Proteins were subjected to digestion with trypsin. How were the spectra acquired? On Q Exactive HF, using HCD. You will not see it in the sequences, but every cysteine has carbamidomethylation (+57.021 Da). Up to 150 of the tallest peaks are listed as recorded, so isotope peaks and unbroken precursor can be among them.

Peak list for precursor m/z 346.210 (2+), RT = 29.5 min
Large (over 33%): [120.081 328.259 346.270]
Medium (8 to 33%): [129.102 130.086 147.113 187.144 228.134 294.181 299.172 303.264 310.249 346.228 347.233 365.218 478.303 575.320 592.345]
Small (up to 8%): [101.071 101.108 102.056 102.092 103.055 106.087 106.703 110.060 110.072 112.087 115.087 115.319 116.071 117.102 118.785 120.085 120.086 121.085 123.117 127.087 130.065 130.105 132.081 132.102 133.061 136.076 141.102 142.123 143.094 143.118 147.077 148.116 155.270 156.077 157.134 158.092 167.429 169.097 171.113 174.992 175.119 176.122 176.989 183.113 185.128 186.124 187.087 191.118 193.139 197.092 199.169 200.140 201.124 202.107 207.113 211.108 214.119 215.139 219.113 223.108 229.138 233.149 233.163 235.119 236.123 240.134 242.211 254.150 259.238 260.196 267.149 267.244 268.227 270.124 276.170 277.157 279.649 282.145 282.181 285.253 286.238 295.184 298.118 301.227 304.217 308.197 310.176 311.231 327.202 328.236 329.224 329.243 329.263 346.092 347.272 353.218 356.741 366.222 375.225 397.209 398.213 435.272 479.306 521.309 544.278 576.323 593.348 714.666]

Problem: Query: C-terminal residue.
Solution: That is lysine (K).

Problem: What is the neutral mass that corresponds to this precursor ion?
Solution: 690.405 Da, from (m/z − 1.00728) × 2.

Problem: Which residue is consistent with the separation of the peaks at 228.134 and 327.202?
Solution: Spacing 99.068 -> valine (V), residue mass 99.068.

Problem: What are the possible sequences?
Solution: VAGVAFK - confident

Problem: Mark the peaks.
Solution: immonium K at 101.108 | immonium F at 120.081 | immonium F isotope at 121.085 | y1-H2O at 129.102 | y1-NH3 at 130.086 | y1-H2O isotope at 130.105 | a2 at 143.118 | y1 at 147.113 | y1 isotope at 148.116 | b2 at 171.113 | a3 at 200.140 | b3 at 228.134 | b3 isotope at 229.138 | y2-H2O at 276.170 | y2-NH3 at 277.157 | y2 at 294.181 | y2 isotope at 295.184 | int(AGVA) at 299.172 | b4 at 327.202 | y3 at 365.218 | y3 isotope at 366.222 | y5 at 521.309 | y6-NH3 at 575.320 | y6-NH3 isotope at 576.323 | y6 at 592.345 | y6 isotope at 593.348